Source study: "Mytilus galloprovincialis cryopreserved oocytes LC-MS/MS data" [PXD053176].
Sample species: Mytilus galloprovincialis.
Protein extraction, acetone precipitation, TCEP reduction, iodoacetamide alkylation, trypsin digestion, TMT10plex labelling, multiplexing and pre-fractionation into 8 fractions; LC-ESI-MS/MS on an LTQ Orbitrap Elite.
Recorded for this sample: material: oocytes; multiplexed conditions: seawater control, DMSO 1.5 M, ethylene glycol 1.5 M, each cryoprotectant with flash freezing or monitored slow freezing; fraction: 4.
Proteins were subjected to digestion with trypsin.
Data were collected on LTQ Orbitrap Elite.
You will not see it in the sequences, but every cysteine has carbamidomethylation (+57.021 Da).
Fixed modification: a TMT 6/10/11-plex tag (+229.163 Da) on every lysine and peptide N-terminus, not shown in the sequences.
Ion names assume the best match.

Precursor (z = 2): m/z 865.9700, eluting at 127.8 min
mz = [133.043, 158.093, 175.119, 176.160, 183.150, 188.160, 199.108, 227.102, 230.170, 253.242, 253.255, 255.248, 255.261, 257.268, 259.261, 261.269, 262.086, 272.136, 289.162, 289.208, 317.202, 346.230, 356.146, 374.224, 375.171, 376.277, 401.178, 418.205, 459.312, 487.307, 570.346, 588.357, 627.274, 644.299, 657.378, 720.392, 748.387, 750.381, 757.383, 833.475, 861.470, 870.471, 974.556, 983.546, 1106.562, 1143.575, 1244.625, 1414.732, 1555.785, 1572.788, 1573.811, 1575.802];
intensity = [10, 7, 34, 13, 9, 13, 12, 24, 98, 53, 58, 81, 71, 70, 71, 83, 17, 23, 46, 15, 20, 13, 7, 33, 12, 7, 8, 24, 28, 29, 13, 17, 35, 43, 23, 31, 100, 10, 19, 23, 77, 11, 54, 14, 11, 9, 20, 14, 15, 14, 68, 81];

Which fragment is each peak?
133.043 (immonium C(cam)), 158.093 (y1-17), 175.119 (y1), 199.108 (internal PE-28), 227.102 (internal PE), 230.170 (whole tag), 262.086 (internal TC), 272.136 (y2-17), 289.162 (y2), 289.208 (a1), 317.202 (b1), 346.230 (a2), 356.146 (internal PEE), 374.224 (b2), 375.171 (internal ITC), 401.178 (y3-17), 418.205 (y3), 459.312 (a3), 487.307 (b3), 570.346 (b4-18), 588.357 (b4), 627.274 (y5-17), 644.299 (y5), 720.392 (a5), 748.387 (b5), 757.383 (y6), 833.475 (a6), 861.470 (b6), 870.471 (y7), 974.556 (b7), 983.546 (y8), 1143.575 (y9), 1244.625 (y10), 1414.732 (y12)

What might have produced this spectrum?
SGITCIILPEENR (0.99)

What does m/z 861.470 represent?
m/z 861.470 is assigned as b6, that is, the first 6 residues (SGITCI), charge 1+.

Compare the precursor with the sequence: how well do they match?
The m/z calculates to 865.9691, so the error is +1.1 ppm.

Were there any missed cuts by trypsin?
None present.

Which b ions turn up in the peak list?
b1, b2, b3, b4, b5, b6 and b7.